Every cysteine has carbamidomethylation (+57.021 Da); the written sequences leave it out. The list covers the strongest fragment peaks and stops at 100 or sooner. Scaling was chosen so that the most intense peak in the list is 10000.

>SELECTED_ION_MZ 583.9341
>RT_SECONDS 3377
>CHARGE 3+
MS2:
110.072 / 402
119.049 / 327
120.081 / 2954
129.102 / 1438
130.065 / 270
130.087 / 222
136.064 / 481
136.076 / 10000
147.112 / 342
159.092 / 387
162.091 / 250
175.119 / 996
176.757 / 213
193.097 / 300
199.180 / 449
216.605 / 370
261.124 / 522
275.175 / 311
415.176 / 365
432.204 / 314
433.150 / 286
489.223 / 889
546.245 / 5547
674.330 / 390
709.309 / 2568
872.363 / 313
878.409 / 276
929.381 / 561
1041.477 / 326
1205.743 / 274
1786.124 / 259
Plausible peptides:
1. KIMDWFGYYGGPCR [very strong]
Modified residues: only the fixed ones
Calculated monoisotopic mass: 1748.7803 Da
Backbone bonds with an ion: 8 of 13
What each peak is: 175.119: y1; 432.204: y3; 216.605: y3 2+; 489.223: y4; 546.245: y5; 709.309: y6; 872.363: y7; 929.381: y8; 674.330: b5; 878.409: b7; 1041.477: b8; 415.176: y3-NH3; 433.150: MDW internal; 120.081: immonium F; 136.076: immonium Y; 159.092: immonium W

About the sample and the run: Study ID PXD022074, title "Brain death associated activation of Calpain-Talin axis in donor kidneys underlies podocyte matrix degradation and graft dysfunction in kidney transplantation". Origin (species): Homo sapiens. The sample was digested using trypsin. What were the spectra measured on? Q Exactive HF.